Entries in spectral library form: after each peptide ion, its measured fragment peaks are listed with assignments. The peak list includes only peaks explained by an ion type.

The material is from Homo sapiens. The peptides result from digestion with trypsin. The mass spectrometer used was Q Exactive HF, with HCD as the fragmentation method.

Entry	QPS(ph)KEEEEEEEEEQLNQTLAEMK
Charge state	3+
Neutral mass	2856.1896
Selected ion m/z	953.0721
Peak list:
231.0979 ... 9 (int(EE-CO))
240.0979 ... 12 (int(EQ-H2O))
241.0822 ... 55 (int(EE-H2O))
243.1092 ... 8 (int(NQ))
258.1087 ... 10 (int(EQ))
259.0928 ... 48 (int(EE))
278.1537 ... 44 (y2)
370.1247 ... 27 (int(EEE-H2O))
388.1353 ... 25 (int(EEE))
389.1857 ... 21 (y3-H2O)
407.1964 ... 22 (y3)
478.2334 ... 57 (y4)
517.1785 ... 9 (int(EEEE))
591.3176 ... 36 (y5)
633.2289 ... 10 (b5-NH3)
692.3652 ... 51 (y6)
761.2864 ... 9 (b6-H2O)
762.2706 ... 16 (b6-NH3)
803.3973 ... 12 (y7-NH3)
820.4243 ... 26 (y7)
891.3185 ... 8 (b7-NH3)
917.4395 ... 11 (y8-NH3)
934.4678 ... 100 (y8)
1020.3588 ... 14 (b8-NH3)
1047.5520 ... 57 (y9)
1148.4164 ... 7 (b9-H2O)
1149.4030 ... 9 (b9-NH3)
1158.5853 ... 16 (y10-NH3)
1175.6117 ... 25 (y10)
1278.4417 ... 13 (b10-NH3)
1287.6343 ... 8 (y11-NH3)
1304.6536 ... 20 (y11)
1407.4941 ... 10 (b11-NH3)
1433.6978 ... 15 (y12)
END
Certainty: 0.99